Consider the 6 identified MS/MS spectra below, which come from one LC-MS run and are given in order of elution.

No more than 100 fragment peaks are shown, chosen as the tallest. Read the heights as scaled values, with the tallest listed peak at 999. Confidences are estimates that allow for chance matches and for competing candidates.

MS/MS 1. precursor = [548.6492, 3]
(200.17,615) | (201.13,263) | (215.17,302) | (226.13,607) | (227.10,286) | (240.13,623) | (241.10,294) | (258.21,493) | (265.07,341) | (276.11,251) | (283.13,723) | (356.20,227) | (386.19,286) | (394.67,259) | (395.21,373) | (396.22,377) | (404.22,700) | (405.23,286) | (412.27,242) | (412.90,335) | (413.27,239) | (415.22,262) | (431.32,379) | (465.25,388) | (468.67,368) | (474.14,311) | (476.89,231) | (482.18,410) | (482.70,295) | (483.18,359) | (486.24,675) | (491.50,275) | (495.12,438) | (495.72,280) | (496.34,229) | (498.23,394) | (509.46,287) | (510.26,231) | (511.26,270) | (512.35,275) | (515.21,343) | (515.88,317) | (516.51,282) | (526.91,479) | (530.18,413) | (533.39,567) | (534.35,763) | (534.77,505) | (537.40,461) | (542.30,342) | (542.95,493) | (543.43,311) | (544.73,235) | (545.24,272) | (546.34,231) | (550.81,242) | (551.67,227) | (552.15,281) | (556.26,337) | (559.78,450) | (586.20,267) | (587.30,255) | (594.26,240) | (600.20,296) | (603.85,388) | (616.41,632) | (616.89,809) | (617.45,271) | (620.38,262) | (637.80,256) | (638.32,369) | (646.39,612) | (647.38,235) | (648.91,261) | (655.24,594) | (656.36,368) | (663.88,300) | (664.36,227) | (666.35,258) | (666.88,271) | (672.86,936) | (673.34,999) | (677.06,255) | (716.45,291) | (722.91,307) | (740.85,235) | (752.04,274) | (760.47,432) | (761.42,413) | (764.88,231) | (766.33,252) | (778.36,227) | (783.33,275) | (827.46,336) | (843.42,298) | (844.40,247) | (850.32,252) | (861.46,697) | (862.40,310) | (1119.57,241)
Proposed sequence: GNKLLEKTNLEKEK (very strong)
Modifications: none
Precursor mass error: +0.2 ppm
Taxon: Homo sapiens
Explained peaks:
y2	276.11
y3	404.22
y4	533.39
y5	646.39
y6	760.47
y7	861.46
y7 2+	431.32
y9 2+	559.78
y10 2+	616.41
y11 2+	673.34
b10 2+	556.26
p-H2O 3+	542.95
y5 iso1	647.38
y7 iso1	862.40

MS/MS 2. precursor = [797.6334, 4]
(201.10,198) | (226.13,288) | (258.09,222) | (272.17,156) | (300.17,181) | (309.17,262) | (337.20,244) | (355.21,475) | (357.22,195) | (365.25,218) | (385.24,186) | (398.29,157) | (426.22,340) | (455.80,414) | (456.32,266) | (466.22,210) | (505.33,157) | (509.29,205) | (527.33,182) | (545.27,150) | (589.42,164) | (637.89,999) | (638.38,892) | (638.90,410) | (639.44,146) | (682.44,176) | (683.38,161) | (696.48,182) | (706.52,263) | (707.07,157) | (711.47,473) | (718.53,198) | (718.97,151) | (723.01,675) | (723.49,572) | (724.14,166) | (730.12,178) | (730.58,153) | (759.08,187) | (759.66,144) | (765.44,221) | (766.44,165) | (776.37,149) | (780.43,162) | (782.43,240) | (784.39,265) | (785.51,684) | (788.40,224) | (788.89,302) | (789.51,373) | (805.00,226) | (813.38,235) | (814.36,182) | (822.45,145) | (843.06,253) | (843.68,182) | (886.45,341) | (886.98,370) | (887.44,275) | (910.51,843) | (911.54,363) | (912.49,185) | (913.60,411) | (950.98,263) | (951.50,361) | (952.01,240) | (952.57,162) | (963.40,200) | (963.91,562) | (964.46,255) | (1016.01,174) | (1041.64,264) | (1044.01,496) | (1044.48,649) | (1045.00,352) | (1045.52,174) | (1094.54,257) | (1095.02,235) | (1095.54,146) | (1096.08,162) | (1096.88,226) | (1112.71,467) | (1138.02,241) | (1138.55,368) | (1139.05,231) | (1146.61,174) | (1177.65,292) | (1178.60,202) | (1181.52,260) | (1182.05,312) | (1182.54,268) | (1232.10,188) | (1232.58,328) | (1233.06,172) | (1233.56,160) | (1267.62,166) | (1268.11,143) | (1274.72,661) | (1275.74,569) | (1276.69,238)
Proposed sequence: VAEPGAEATSSTGEESGSEHPPAVPMHNKRK (very strong)
Modifications: none
Precursor mass error: +1.4 ppm
Taxon: Homo sapiens
Explained peaks:
y4	545.27
y5	682.44
y6	813.38
y7	910.51
y7 2+	455.80
y10	1177.65
y11	1274.72
y11 2+	637.89
y12 2+	706.52
y15 2+	843.06
y16 2+	886.45
y17 2+	950.98
y19 2+	1044.48
y20 2+	1094.54
y21 2+	1138.02
y22 2+	1182.05
y23 2+	1232.58
y24 2+	1267.62
y28 3+	963.91
b3	300.17
b10	913.60
y4-H2O	527.33
a3	272.17
y7 iso1	911.54
y10 iso1	1178.60
y11 iso1	1275.74

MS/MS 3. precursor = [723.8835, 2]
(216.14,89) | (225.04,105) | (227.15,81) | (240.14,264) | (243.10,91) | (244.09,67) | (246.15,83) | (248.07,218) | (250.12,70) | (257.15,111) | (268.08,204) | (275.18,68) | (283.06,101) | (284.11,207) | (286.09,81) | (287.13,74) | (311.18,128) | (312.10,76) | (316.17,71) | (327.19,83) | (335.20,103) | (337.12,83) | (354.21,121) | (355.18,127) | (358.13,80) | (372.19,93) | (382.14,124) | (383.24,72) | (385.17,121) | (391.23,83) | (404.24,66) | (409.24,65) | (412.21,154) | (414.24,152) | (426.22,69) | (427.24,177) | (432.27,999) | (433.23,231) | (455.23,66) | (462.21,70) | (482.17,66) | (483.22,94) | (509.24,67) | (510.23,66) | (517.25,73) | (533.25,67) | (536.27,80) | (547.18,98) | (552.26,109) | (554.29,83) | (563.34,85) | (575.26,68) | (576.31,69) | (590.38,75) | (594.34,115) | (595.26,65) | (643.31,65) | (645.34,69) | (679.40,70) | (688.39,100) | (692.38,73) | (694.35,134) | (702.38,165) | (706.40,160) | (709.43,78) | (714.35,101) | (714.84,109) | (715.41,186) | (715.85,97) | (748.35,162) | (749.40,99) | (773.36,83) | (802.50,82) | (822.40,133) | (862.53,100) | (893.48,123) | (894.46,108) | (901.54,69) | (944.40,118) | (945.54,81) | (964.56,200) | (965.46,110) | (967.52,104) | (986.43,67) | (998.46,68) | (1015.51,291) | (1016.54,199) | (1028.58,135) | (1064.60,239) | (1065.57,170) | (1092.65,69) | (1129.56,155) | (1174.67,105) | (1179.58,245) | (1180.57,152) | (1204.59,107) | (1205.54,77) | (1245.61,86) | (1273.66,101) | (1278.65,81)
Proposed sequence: APVSQAAKFDPSTK (very strong)
Modifications: none
Precursor mass error: +0.7 ppm
Taxon: Homo sapiens
Explained peaks:
y2	248.07
y3	335.20
y4	432.27
y5	547.18
y6	694.35
y7	822.40
y8	893.48
y9	964.56
y10	1092.65
y11	1179.58
y11 2+	590.38
y12	1278.65
y13 2+	688.39
b3	268.08
b4	355.18
b5	483.22
b6	554.29
b10	1015.51
y4-H2O	414.24
b3-H2O	250.12
b4-H2O	337.12
b6-H2O	536.27
b10-NH3	998.46
a3	240.14
a4	327.19
a5	455.23
p-H2O 2+	714.84
y4 iso1	433.23
y9 iso1	965.46
b10 iso1	1016.54
y11 iso1	1180.57

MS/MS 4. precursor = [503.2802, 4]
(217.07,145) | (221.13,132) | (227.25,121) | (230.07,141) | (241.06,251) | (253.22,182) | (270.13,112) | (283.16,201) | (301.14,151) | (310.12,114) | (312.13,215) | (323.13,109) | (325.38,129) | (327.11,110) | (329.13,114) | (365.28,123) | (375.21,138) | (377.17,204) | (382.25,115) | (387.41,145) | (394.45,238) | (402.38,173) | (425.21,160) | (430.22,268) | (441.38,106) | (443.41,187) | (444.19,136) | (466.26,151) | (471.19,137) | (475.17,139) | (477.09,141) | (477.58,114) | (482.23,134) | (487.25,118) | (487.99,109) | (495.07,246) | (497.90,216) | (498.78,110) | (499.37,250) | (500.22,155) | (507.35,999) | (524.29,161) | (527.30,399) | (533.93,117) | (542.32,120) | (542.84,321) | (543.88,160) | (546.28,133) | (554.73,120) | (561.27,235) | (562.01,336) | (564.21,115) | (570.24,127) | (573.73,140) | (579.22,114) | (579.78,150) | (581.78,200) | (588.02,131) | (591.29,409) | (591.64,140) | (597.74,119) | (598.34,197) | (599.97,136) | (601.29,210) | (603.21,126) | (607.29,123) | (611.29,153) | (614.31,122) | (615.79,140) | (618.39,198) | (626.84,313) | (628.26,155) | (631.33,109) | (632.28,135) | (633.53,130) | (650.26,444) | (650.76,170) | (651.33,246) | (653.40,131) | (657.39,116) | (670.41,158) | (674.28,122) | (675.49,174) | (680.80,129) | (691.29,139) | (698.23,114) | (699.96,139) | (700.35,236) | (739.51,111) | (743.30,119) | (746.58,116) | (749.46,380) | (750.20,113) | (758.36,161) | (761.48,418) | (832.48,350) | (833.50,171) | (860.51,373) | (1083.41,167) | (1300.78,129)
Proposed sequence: LQKEQEKLQRQLDEPK (very strong)
Modifications: none
Precursor mass error: +0.6 ppm
Taxon: Homo sapiens
Explained peaks:
y5	601.29
y8 2+	507.35
b4-NH3	482.23
b4 or b8 2+	499.37

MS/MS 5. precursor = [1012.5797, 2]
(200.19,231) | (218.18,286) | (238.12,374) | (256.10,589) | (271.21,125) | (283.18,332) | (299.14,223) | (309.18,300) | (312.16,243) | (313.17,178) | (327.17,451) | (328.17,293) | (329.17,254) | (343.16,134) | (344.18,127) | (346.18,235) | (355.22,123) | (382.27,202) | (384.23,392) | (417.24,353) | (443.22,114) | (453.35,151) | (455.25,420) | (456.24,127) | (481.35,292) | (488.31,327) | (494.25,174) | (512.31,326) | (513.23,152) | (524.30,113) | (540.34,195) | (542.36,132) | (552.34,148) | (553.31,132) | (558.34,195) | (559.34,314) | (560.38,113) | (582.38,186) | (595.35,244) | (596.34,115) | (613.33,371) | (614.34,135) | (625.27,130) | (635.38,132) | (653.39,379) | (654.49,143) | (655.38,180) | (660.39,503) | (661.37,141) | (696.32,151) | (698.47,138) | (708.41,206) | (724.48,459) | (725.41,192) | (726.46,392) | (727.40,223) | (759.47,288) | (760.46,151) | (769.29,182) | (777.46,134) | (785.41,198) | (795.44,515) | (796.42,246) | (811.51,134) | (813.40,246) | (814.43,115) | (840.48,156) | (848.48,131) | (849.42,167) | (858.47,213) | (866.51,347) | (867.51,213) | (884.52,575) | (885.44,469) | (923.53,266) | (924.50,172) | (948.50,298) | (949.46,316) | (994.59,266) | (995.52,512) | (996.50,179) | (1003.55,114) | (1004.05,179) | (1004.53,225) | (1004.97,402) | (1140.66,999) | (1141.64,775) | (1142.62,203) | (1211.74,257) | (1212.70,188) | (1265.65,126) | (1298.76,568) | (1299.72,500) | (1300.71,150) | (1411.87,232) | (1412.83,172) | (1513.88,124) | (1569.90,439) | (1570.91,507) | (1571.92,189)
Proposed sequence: APSAKGTISAPGKVVTAAAQAK (very strong)
Modifications: none
Precursor mass error: +1.1 ppm
Taxon: Homo sapiens
Explained peaks:
y2	218.18
y3	346.18
y4	417.24
y5	488.31
y6	559.34
y7	660.39
y8	759.47
y9	858.47
y12	1140.66
y13	1211.74
y14	1298.76
y15	1411.87
y17	1569.90
b3	256.10
b4	327.17
b5	455.25
b6	512.31
b7	613.33
b8	726.46
b9	813.40
b10	884.52
b14	1265.65
y2-H2O	200.19
b3-H2O	238.12
b4-H2O	309.18
b6-H2O	494.25
b7-H2O	595.35
b8-H2O	708.41
b9-H2O	795.44
b10-H2O	866.51
a4	299.14
a8	698.47
a9 or y17 2+	785.41
p-H2O 2+	1003.55
b5 iso1	456.24
y6 iso1	560.38
b7 iso1	614.34
y7 iso1	661.37
b8 iso1	727.40
y8 iso1	760.46
b9 iso1	814.43
y12 iso1	1141.64
y13 iso1	1212.70
y14 iso1	1299.72
y15 iso1	1412.83
y17 iso1	1570.91

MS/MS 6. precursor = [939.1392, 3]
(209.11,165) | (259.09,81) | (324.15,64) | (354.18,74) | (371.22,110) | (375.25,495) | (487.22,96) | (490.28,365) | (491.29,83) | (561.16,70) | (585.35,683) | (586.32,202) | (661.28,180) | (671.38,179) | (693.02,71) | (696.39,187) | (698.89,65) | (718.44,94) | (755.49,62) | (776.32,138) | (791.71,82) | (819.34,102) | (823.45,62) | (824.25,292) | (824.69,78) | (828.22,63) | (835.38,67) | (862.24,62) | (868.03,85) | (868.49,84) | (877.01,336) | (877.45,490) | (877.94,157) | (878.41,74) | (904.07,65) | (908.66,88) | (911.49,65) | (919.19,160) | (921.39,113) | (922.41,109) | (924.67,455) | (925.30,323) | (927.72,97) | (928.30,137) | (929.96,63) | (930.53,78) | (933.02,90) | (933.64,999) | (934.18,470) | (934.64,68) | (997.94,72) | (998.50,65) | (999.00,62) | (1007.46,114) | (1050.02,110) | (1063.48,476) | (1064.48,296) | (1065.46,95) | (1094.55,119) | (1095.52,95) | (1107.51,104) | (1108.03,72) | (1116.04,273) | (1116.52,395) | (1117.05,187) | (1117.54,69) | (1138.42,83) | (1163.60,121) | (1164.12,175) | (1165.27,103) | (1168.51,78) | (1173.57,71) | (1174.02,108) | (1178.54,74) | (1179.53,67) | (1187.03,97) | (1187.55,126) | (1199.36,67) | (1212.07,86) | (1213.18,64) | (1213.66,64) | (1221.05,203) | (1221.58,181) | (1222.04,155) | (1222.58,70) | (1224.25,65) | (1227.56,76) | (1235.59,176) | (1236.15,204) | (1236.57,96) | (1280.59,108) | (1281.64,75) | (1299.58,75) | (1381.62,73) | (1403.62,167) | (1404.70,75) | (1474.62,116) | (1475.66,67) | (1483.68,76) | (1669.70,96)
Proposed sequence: TIRVDHVSNYRAPKDSEEIDDVTR (very strong)
Modifications: none
Precursor mass error: +2.2 ppm
Taxon: Homo sapiens
Explained peaks:
y3	375.25
y4	490.28
y6	718.44
y9	1063.48
y10	1178.54
y12	1403.62
y13	1474.62
y17 2+	997.94
y19 2+	1116.52
y20 2+	1174.02
b3	371.22
b5	585.35
b11 2+	671.38
b13 2+	755.49
b14 2+	819.34
b15 2+	877.45
b18 2+	1050.02
b20 2+	1163.60
b20 3+	776.32
b21 2+	1221.05
y2-NH3	259.09
b3-NH3	354.18
b10-NH3	1168.51
b16-H2O 2+	911.49
b21-H2O 2+	1212.07
b15-H2O 2+ or y22 3+	868.03
y4 iso1	491.29
b5 iso1	586.32
y9 iso1	1064.48
y10 iso1	1179.53
y12 iso1	1404.70
y13 iso1	1475.66

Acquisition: The sample was prepared from Homo sapiens. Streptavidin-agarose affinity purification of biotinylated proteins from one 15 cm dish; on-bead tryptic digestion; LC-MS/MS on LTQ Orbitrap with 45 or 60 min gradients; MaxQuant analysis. Digestion enzyme: trypsin. Instrument: LTQ Orbitrap (fragmentation by HCD). Fragment masses are of low resolution, good to about 0.5 m/z.